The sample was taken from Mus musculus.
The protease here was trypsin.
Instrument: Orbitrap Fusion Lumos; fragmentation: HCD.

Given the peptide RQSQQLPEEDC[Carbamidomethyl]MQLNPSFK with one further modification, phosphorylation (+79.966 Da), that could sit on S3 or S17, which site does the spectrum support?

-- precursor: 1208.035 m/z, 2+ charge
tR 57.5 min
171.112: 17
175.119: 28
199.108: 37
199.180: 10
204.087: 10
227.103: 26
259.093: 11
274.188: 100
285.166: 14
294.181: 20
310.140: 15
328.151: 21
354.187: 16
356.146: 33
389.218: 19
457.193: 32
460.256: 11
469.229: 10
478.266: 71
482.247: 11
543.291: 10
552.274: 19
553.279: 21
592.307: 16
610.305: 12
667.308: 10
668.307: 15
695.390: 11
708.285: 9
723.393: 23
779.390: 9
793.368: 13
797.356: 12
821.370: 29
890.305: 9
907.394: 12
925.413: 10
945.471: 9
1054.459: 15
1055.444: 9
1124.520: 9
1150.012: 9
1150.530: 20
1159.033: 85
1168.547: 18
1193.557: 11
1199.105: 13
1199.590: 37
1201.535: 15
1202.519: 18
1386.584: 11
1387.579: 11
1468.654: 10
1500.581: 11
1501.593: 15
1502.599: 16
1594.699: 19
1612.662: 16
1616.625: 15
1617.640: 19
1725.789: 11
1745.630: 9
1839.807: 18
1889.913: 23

Assigned site S3: RQS[Phospho]QQLPEEDC[Carbamidomethyl]MQLNPSFK. Modification at S3 explains y4 at 478.266, b6 at 821.370 and y13 at 1594.699; modification at S17 does not.

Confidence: firm
Explained peaks:
  1159.033 precursor-H3PO4++
  478.266 y4
  356.146 internal PEE
  821.370 b6
  723.393 b6-H3PO4
  294.181 y2
  1594.699 y13
  1839.807 b15-H3PO4
  354.187 b3-H3PO4
  592.307 y5
  1612.662 b13-H3PO4
  285.166 b2
  793.368 a6
  610.305 b5-H3PO4
  1725.789 b14-H3PO4
  460.256 y4-H2O
  1193.557 b10-H3PO4
  482.247 b4-H3PO4
  469.229 internal LPEE
  1124.520 y9
  708.285 b5